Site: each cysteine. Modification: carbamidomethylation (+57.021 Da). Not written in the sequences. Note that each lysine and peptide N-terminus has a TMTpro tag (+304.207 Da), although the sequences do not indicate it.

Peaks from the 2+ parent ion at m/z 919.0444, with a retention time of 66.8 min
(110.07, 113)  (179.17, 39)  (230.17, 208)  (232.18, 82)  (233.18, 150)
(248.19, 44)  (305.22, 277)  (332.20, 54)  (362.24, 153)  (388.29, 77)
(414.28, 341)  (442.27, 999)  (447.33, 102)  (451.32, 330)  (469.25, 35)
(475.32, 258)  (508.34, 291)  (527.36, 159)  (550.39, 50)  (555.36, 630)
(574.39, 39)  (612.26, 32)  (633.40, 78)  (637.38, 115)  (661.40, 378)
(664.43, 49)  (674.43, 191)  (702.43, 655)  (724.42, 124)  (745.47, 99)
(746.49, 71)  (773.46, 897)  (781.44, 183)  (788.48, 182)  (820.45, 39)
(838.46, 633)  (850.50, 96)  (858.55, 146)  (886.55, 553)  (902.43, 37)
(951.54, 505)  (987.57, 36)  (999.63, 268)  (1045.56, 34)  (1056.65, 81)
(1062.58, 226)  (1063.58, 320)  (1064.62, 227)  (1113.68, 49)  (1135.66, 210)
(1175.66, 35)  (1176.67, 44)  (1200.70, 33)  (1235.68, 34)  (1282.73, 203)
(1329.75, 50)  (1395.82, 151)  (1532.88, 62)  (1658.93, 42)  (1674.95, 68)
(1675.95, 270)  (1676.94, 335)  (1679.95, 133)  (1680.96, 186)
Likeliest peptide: HLFAILGGSEGK (confidence 0.99)
Elemental formula: C72[13C]14H139N17[15N]4O22
Calculated monoisotopic mass: 1836.0755 Da
Precursor error: -0.7 ppm
Matched intensity: 68%
Bond coverage: 11 of 11
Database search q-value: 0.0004
Source protein: Stalled ribosome sensor GCN1 (GCN1, Q92616)
Position in protein: 341-352
Taxon: Homo sapiens
Measured neutral mass: 1836.074 Da
What each peak is:
451.32: y1
508.34: y2
637.38: y3
724.42: y4
781.44: y5
838.46: y6
951.54: y7
1064.62: y8
1135.66: y9
1282.73: y10
1395.82: y11
442.27: b1
555.36: b2
702.43: b3
773.46: b4
886.55: b5
999.63: b6
1056.65: b7
1113.68: b8
1200.70: b9
1329.75: b10
820.45: y6-H2O
414.28: a1
527.36: a2
674.43: a3
745.47: a4
858.55: a5
332.20: internal-LFA
110.07: H immonium
305.22: tag ion

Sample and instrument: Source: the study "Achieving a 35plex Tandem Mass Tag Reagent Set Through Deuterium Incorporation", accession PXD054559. The sample analysed here came from Homo sapiens. Cell lysis in 8 M urea/EPPS, reduction (TCEP), alkylation (iodoacetamide), chloroform-methanol precipitation, Lys-C/trypsin digestion, TMTpro/TMTproD labelling with bridge channel, pooling, Sep-Pak desalting; Orbitrap Exploris 480 / Eclipse LC-MS/MS. Sample conditions: material: cells. The protein sample was treated with trypsin for digestion. Precursor fragmentation: HCD.